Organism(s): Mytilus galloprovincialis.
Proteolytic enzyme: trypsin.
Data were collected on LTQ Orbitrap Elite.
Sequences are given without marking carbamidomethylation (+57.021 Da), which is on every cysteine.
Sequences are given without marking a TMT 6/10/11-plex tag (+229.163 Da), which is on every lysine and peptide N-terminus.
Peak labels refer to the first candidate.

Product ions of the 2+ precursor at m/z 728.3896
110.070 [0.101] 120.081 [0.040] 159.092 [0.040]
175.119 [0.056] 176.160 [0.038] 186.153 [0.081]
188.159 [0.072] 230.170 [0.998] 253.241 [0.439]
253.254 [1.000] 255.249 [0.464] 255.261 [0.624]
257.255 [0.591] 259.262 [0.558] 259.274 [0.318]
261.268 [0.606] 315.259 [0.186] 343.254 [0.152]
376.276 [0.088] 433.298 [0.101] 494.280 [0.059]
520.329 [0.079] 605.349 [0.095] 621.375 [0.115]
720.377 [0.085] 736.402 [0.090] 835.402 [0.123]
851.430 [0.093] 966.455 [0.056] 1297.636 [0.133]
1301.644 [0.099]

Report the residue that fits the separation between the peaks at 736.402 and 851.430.
Gap: 115.028 | Match: aspartate (D) | Residue mass: 115.027

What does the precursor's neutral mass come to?
Take the m/z, subtract 1.00728, multiply what remains by 2, and you get 1454.765 Da.

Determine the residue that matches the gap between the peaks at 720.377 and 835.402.
A difference of 115.025 is observed; it matches aspartate (D), residue mass 115.027.

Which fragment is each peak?
immonium F	120.081
intact tag	230.170
a1	315.259
b1	343.254
y1	376.276
y2	433.298
y3	520.329
b3	605.349
y4	621.375
b4	720.377
y5	736.402
b5	835.402
y6	851.430
y7	966.455

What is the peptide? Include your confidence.
* LFDDDTSGK [0.99]

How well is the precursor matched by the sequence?
Error in ppm: -0.8 (calculated m/z 728.3902).